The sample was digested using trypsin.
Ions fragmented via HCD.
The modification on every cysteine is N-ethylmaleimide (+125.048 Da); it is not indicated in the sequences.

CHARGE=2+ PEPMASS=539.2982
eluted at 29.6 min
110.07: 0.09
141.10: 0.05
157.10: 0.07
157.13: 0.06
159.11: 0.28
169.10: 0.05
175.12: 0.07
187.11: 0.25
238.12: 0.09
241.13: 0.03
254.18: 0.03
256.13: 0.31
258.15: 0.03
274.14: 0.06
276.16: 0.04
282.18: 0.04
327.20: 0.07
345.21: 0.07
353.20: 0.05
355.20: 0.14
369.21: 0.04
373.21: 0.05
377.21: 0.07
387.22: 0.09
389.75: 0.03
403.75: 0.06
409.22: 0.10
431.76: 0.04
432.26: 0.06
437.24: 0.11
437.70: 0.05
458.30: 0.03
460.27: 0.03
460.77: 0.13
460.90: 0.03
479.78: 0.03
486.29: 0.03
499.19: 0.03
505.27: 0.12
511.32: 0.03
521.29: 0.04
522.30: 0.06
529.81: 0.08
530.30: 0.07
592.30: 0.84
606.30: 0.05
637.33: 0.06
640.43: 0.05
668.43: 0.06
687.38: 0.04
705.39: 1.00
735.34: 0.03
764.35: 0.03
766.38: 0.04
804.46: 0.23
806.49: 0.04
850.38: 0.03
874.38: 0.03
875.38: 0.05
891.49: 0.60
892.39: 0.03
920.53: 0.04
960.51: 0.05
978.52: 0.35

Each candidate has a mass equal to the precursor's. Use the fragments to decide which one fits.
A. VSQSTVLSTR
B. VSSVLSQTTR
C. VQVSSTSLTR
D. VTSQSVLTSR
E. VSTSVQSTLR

Answer: B

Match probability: 0.99
Interpreted peaks: 175.12 is y1, 276.16 is y2, 377.21 is y3, 505.27 is y4, 592.30 is y5, 705.39 is y6, 353.20 is y6^2, 804.46 is y7, 891.49 is y8, 978.52 is y9, 187.11 is b2, 274.14 is b3, 373.21 is b4, 486.29 is b5, 258.15 is y2-H2O, 687.38 is y6-H2O, 437.24 is y8-H2O^2, 960.51 is y9-H2O, 169.10 is b2-H2O, 256.13 is b3-H2O, 355.20 is b4-H2O, 159.11 is a2, 345.21 is a4, 458.30 is a5, 530.30 is p-H2O^2, 387.22 is int SSVL